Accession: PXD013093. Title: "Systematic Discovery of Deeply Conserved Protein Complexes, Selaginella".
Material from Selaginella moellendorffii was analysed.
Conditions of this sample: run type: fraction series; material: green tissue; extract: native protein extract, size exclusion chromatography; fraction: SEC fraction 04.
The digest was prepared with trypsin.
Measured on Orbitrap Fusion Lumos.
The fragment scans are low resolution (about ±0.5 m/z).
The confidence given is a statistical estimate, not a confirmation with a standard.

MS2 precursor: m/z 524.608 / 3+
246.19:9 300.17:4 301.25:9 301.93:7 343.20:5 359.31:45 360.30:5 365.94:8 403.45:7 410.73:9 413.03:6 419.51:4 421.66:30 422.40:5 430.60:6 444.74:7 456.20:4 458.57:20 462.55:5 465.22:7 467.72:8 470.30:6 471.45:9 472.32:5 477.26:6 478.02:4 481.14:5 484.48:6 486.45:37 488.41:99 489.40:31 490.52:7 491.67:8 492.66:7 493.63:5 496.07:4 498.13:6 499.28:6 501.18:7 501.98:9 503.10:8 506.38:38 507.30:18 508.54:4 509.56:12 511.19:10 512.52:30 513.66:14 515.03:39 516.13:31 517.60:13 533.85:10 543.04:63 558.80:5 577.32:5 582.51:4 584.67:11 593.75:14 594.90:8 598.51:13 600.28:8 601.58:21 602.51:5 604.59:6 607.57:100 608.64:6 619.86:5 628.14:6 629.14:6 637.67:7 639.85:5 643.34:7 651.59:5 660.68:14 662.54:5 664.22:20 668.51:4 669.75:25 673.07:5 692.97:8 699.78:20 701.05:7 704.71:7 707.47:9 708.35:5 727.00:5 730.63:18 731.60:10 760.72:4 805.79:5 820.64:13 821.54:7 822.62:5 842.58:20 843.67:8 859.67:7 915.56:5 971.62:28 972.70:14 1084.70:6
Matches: {"SFVHELEELELAR": "very strong, 99%"}
Modified residues: none | Intensity explained: 50% | Backbone bonds with an ion: 8 of 12 | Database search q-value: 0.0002 | Order taken from the database: S1-F2, V3-L6
Peak annotations:
246.19 → y2
359.31 → y3
360.30 → y3 isotope
365.94 → y6^2
421.66 → b7^2 or y7-H2O^2
471.45 → b4 or y4-NH3
486.45 → b8^2
488.41 → y4
489.40 → y4 isotope
543.04 → b9^2
598.51 → b10-H2O^2
601.58 → y5
602.51 → y5 isotope
607.57 → b10^2
660.68 → y11-H2O^2
664.22 → b11^2
669.75 → y11^2
699.78 → b12^2
730.63 → y6
731.60 → y6 isotope
842.58 → b7
843.67 → b7 isotope
859.67 → y7
971.62 → b8
1084.70 → b9